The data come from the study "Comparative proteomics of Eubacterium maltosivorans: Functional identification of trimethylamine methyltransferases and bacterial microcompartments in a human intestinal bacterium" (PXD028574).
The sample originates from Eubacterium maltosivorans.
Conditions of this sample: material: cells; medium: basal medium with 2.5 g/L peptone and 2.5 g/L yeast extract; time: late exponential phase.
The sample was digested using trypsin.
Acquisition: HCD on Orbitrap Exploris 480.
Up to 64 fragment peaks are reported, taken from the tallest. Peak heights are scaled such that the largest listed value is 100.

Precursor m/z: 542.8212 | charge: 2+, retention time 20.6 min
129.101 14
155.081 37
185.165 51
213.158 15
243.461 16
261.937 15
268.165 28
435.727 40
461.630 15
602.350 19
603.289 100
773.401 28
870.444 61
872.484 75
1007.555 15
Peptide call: IVGNVLDGVAK
Conf.: 0.60
Not ruled out: none of these (confidence 0.40)
Neutral mass: 1083.628 Da
Annotation:
y1-H2O	129.10
a2	185.17
b2	213.16
y6	602.35
y9	872.48